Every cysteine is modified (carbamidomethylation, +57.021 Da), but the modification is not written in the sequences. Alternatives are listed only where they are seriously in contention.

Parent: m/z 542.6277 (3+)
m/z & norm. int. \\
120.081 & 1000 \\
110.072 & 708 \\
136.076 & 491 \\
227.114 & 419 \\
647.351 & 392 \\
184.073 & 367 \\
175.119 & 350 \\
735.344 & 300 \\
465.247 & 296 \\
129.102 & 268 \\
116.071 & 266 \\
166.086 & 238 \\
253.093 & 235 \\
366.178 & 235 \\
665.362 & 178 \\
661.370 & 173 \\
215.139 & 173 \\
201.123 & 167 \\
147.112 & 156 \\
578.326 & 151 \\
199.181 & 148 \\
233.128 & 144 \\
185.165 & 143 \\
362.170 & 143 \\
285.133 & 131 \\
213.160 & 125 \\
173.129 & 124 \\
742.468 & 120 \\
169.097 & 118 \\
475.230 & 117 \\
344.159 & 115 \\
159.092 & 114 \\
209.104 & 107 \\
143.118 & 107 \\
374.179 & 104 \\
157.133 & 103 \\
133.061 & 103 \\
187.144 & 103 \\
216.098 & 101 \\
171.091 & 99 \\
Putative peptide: HDLVISLIPYTFHA
Probability: 0.99
Molecular formula: C78H116N18O20
Calculated monoisotopic mass: 1624.8613 Da
Share of listed intensity explained: 65%
Backbone bonds with an ion: 9 of 13
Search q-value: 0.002
Source protein: Saccharopine dehydrogenase [NADP(+), L-glutamate-forming] (NCU03748, F5HDY3)
Protein positions: 70-83
Protein's organism: Neurospora crassa
Observed mass: 1624.861 Da
Order not shown by the fragments: H1-D2, P9-Y10, H13-A14
Annotated peaks: {"y2": 227.114, "y3": 374.179, "y4": 475.230, "y6": 735.344, "b2": 253.093, "b3": 366.178, "b4": 465.247, "b4++": 233.128, "b5": 578.326, "b6": 665.362, "y2-H2O": 209.104, "b6-H2O": 647.351, "IS-CO internal": 173.129, "LV-CO internal": 185.165, "IS internal": 201.123, "LV internal": 213.160, "FH internal": 285.133, "PYT-H2O internal": 344.159, "PYT internal": 362.170, "immonium H": 110.072, "immonium F": 120.081, "immonium Y": 136.076}

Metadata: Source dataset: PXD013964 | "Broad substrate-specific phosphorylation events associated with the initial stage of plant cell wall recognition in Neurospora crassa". Biological source: Neurospora crassa. Experimental condition: strain: FGSC 2489; genotype: wild type; medium: Vogel's salts, pre-grown on 2% sucrose; treatment: glucomannodextrins; dose: 2 mM; time: 2 minute. Digested with trypsin. Mass spectrometer used: Q Exactive.